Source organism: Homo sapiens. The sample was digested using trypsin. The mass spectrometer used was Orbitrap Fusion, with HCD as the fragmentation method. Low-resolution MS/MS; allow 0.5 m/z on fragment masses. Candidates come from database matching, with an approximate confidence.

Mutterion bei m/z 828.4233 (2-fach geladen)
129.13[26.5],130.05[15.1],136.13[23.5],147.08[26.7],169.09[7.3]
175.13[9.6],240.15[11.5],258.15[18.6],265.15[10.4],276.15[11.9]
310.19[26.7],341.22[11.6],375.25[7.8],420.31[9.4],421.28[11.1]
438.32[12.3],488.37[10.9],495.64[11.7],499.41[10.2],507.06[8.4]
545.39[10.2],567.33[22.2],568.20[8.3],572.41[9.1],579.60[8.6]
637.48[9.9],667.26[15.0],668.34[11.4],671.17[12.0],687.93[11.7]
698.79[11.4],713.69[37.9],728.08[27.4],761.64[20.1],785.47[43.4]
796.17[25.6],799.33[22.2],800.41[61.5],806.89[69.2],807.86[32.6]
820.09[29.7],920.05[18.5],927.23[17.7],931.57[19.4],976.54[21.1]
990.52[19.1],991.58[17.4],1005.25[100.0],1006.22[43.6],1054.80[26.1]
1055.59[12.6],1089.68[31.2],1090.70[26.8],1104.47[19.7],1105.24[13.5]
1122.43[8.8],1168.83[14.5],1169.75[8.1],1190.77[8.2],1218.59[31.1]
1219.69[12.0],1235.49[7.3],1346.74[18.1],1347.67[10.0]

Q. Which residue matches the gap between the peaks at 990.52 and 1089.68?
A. Spacing 99.16 -> valine (V), residue mass 99.07.

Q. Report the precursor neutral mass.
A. 1654.832 Da, the result of (m/z minus 1.00728) times 2.

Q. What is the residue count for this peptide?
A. It has 13 residues.

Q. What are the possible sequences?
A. TETRFNQLVEQYK
Confidence: very high, 99%
Next best: none in contention

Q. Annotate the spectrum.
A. 147.08 y1 +K, 310.19 y2 +Y, 438.32 y3 +Q, 567.33 y4 +E, 713.69 y11++, 488.37 b4, 375.25 b6++ +FN, 990.52 b8 +QL, 1089.68 b9 +V, 545.39 b9++, 1218.59 b10 +E, 1346.74 b11 +Q, 129.13 y1-H2O, 420.31 y3-H2O, 421.28 y3-NH3, 136.13 imm. Y, 568.20 y4 M+1, 1090.70 b9 M+1, 1219.69 b10 M+1, 1347.67 b11 M+1

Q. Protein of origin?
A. RNA-binding protein 28 (RBM28, Q9NW13), residues 726 to 738.